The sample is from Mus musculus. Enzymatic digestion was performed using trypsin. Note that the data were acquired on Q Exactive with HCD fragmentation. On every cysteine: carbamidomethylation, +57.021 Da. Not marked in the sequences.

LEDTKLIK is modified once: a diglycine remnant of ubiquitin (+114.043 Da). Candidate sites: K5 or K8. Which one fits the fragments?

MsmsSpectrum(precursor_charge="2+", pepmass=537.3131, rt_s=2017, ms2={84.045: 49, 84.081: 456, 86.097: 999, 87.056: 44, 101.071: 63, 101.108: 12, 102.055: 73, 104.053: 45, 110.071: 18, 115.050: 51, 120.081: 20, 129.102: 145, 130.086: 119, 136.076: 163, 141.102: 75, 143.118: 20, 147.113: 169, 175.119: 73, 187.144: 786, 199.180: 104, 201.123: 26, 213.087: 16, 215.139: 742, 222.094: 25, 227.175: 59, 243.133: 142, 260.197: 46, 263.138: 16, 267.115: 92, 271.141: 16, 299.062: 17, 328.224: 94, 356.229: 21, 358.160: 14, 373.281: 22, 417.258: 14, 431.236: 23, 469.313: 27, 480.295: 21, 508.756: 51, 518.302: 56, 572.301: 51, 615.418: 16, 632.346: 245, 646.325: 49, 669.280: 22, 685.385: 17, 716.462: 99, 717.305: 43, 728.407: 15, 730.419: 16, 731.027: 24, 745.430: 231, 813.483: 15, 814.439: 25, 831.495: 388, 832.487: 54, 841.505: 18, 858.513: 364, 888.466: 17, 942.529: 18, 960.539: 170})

The site turns out to be K5: LEDTK[+114.0429]LIK. Placement on K5 fits y(1) at 147.113, y(2) at 260.197 and b(6) at 814.439; placement on K8 does not.

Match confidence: very high, 99%
Fragment assignments:
86.10 → imm. L/I
215.14 → a(2)
84.08 → imm. K-NH3
831.50 → y(6)
960.54 → y(7)
147.11 → y(1)
129.10 → y(1)-H2O
243.13 → b(2)
130.09 → y(1)-NH3
199.18 → internal LI-CO
716.46 → y(5)
102.06 → imm. E
227.18 → internal LI
572.30 → internal DTK[+114.0429]L
84.05 → imm. E-H2O
260.20 → y(2)
469.31 → internal K[+114.0429]LI
814.44 → b(6)
373.28 → y(3)
356.23 → internal K[+114.0429]L
942.53 → y(7)-H2O
615.42 → y(4)
813.48 → y(6)-H2O
358.16 → b(3)
101.11 → imm. K